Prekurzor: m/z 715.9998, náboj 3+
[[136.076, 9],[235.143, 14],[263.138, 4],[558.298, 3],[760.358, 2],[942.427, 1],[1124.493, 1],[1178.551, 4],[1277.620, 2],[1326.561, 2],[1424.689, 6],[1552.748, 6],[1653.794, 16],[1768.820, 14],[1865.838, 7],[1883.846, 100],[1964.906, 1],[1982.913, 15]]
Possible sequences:
1. YVDDTQFVRFDSDAASPRG - confident, 99%
Modifications: none
Calculated monoisotopic mass: 2144.9763 Da
Precursor error: +0.6 ppm
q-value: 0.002
Source protein: HLA class I histocompatibility antigen, C alpha chain (HLA-C, P10321)
Position in protein: 51-69
Peaks accounted for:
[[136.076, 9] "imm. Y",[235.143, 14] "a2",[263.138, 4] "b2",[558.298, 3] "y6",[760.358, 2] "y8",[942.427, 1] "y17(2+)",[1124.493, 1] "?",[1178.551, 4] "y11",[1277.620, 2] "y12",[1326.561, 2] "?",[1424.689, 6] "y13",[1552.748, 6] "y14",[1653.794, 16] "y15",[1768.820, 14] "y16",[1865.838, 7] "y17-H2O",[1883.846, 100] "y17",[1964.906, 1] "y18-H2O",[1982.913, 15] "y18"]

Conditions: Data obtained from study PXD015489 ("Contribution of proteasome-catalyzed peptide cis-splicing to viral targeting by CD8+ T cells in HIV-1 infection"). The sample was obtained from Homo sapiens. Experimental condition: strain: C8166; material: T cell line cells; treatment: HIV-1 IIIB infection; extract: HLA class I-bound peptides (W6/32 immunoprecipitation). Was there a digestion step? No, the peptides were measured without protease treatment. Run on Orbitrap Fusion Lumos.